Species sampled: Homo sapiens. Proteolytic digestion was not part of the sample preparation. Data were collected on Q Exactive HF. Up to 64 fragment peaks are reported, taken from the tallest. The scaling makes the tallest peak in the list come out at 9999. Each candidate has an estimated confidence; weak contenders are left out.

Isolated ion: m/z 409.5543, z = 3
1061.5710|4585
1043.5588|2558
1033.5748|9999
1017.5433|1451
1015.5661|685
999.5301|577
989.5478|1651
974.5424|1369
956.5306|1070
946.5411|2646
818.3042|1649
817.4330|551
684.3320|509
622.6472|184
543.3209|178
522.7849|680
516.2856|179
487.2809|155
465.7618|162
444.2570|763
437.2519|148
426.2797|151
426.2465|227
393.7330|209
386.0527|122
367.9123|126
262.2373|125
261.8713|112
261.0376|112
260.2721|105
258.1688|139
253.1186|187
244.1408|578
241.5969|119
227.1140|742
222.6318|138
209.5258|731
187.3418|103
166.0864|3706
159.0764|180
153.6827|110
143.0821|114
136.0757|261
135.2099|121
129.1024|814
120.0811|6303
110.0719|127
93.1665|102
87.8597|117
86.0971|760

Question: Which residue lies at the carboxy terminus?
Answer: Phenylalanine (F).

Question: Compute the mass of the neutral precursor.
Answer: 1225.641 Da, i.e. (m/z − 1.00728) × 3.

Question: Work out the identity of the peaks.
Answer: imm. L/I (86.0971), imm. F (120.0811), y1+ (166.0864), b4++ (222.6318), b2-NH3+ (227.1140), b2+ (244.1408), y2+ (253.1186), b7++ (393.7330), b4-H2O+ (426.2465), b8++ (437.2519), b4+ (444.2570), b5+ (543.3209), y6+ (684.3320), a9+ (946.5411), b9-H2O+ (956.5306), b9+ (974.5424), a10+ (1033.5748), b10-H2O+ (1043.5588), b10+ (1061.5710)

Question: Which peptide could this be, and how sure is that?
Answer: SRISVSRSTSF
Probability: 0.99